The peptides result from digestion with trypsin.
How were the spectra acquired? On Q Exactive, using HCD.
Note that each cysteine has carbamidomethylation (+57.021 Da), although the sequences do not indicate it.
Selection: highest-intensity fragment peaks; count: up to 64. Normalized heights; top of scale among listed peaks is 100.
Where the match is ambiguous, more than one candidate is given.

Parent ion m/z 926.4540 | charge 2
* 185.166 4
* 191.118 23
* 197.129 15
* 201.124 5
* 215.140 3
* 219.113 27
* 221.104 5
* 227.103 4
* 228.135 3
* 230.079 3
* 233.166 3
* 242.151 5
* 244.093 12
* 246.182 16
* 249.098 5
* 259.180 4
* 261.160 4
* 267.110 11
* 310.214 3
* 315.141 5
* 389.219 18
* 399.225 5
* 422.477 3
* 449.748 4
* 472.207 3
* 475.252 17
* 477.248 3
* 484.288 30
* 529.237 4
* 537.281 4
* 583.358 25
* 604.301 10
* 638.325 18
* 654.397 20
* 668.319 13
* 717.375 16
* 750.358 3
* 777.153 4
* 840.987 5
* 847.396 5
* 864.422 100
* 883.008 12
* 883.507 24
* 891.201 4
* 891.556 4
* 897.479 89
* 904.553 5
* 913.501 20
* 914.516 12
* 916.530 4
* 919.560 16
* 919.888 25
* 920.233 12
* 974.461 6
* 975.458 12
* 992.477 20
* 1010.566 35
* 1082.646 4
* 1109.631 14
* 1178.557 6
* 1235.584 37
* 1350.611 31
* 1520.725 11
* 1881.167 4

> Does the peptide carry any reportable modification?
No, there is none to report.

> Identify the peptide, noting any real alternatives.
AFIGIDGWQPETGFTGR
ID confidence: near certain, 99%

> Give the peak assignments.
| m/z | ion |
|---|---|
| 537.281 | y5 |
| 638.325 | y6 |
| 864.422 | y8 |
| 992.477 | y9 |
| 1178.557 | y10 |
| 1235.584 | y11 |
| 1350.611 | y12 |
| 1520.725 | y14 |
| 219.113 | b2 |
| 389.219 | b4 |
| 847.396 | y8-17 |
| 974.461 | y9-18 |
| 975.458 | y9-17 |
| 484.288 | b5-18 |
| 191.118 | a2 |
| 399.225 | int. IGID |